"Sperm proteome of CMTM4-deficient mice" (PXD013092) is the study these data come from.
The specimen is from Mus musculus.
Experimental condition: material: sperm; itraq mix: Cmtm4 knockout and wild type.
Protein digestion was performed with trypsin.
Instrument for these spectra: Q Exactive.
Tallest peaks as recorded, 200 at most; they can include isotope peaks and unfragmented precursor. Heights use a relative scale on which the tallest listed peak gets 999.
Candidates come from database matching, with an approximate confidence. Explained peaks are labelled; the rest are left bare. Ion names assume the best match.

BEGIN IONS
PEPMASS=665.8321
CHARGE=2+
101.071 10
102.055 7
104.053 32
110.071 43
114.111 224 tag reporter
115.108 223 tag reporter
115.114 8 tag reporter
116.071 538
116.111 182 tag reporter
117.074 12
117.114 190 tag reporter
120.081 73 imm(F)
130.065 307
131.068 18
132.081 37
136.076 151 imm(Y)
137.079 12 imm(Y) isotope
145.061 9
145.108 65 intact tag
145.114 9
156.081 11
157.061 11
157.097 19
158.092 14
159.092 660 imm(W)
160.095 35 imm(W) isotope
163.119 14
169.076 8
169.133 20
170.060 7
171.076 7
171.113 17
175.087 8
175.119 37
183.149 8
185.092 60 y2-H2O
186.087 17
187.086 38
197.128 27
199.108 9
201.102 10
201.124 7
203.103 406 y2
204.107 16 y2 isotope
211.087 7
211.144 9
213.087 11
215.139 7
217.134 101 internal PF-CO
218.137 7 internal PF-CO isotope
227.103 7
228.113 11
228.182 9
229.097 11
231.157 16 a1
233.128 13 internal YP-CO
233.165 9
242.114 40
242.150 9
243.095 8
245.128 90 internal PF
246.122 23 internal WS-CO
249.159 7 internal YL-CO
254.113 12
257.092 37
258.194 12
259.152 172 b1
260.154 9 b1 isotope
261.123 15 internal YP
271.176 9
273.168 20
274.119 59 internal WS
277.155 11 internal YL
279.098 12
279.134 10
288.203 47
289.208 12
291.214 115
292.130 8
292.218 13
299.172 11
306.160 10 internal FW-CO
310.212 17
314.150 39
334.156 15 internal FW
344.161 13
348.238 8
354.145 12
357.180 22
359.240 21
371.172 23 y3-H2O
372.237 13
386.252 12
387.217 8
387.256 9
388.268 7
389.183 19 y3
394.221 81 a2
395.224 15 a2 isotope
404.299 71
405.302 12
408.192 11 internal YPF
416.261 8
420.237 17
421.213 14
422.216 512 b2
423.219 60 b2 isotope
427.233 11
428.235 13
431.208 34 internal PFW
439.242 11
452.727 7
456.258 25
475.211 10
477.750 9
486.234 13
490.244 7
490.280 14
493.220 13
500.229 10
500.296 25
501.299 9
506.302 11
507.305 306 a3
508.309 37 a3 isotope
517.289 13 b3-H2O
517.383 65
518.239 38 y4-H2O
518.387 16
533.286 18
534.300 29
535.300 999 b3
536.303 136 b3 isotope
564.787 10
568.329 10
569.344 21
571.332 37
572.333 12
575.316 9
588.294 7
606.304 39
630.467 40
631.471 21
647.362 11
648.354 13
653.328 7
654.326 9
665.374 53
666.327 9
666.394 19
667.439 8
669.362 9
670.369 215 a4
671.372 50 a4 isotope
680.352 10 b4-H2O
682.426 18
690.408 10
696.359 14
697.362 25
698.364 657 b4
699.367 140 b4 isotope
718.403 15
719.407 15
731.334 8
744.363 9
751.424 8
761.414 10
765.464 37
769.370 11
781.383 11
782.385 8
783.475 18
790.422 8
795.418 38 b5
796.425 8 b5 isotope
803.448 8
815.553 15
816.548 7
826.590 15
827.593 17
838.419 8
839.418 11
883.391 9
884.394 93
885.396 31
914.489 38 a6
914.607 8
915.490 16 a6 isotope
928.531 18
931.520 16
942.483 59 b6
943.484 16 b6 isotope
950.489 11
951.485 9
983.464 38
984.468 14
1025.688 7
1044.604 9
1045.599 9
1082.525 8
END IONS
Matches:
1) (+144.10)-NYLYPFWSP	99%
Modifications: an iTRAQ 4-plex tag on the N-terminus; Elemental formula: C65[13C]3H87N12[15N]O15; Calculated mass: 1329.6516 Da; Explained intensity: 66%; Source protein: Ornithine decarboxylase antizyme 3 (Oaz3, Q9R109); Measured neutral mass: 1329.650 Da; Peptide ends: one end was not made by the enzyme; Order taken from the database: S8-P9